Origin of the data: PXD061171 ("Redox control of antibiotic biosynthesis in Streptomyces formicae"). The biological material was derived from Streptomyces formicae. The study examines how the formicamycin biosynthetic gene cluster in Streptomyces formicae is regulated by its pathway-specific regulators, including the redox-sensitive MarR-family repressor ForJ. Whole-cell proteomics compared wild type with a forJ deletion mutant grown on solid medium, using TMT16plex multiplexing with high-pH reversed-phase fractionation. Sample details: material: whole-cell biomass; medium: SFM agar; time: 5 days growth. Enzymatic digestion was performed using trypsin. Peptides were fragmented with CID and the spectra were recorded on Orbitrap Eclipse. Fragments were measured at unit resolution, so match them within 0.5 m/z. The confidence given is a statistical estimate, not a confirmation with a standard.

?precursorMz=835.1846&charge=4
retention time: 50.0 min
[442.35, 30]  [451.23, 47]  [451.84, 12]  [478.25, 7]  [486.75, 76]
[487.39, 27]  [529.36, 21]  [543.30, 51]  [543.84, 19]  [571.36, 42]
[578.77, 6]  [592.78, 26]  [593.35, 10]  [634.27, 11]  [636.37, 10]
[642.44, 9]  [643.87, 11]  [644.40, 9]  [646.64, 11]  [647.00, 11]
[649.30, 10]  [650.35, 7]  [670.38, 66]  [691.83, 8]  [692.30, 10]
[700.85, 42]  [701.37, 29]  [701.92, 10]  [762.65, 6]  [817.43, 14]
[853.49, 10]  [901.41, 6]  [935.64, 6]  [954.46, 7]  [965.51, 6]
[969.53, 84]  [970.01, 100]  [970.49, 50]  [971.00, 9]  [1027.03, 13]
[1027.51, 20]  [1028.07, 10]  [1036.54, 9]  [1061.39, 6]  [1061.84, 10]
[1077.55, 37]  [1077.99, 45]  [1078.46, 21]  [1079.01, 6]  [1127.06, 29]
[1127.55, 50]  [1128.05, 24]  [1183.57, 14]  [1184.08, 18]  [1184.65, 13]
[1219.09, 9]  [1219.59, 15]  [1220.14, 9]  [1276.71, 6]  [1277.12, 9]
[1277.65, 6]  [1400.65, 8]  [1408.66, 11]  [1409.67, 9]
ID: [TMTpro]-TENHDAIVTDPK[TMTpro]PEEVTGC[Carbamidomethyl]PVAHGR
Probability correct: 0.99
Modifications: a TMTpro tag on the N-terminus, a TMTpro tag on K12 and carbamidomethylation on C19
Intensity explained: 44%
Backbone bonds with an ion: 12 of 24
Protein: Catalase-peroxidase (katG, A0A291Q0V3)
Residues the ladder does not order: T1-N3, P11-K12, P13-E15, V16-T17, G18-C19, P20-R25
Peak assignments: b5 2+ 451.23, b6 2+ 486.75, b7 2+ 543.30, b8 2+ 592.78, y6 636.37, y15 3+ 647.00, b3 649.30, b10 2+ 700.85, b15 3+ 762.65, y8 853.49, b5 901.41, b12 2+ 965.51, y15 2+ 970.01, y16 2+ 1027.51, y10-NH3 or b23 3+ 1036.54, y17 2+ 1077.99, y18 2+ 1127.55, y19 2+ or b16-H2O 2+ 1183.57, y20 2+ 1219.59, y21 2+ 1277.12, b10 1400.65, y13 1408.66, y13 isotope 1409.67